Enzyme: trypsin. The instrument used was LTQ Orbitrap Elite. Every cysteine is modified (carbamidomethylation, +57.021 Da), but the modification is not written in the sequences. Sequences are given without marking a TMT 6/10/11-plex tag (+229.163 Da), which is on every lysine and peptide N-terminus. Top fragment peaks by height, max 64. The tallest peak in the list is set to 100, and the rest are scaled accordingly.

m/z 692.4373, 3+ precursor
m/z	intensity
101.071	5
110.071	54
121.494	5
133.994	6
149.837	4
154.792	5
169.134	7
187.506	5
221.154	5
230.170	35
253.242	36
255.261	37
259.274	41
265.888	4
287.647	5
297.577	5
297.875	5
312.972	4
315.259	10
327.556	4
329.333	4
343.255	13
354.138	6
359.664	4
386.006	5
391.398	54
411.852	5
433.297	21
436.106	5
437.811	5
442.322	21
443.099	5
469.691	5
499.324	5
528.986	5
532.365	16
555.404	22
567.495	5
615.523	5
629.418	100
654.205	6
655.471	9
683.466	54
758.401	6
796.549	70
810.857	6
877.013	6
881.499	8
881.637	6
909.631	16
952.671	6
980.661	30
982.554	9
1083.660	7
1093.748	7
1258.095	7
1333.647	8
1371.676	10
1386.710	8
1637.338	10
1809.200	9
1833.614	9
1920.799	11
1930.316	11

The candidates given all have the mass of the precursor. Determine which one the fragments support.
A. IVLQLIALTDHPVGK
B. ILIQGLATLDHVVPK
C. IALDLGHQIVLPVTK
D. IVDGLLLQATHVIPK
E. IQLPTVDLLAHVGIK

Answer: A

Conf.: 99%
Peak assignments: {"imm(Q)": 101.071, "imm(H)": 110.071, "tag ion": 230.170, "a1": 315.259, "b1": 343.255, "TDH internal": 354.138, "y2": 433.297, "b2": 442.322, "y3": 532.365, "b3": 555.404, "y4": 629.418, "a4": 655.471, "b4": 683.466, "b5": 796.549, "y6": 881.499, "a6": 881.637, "b6": 909.631, "a7": 952.671, "b7": 980.661, "y7": 982.554, "b8": 1093.748}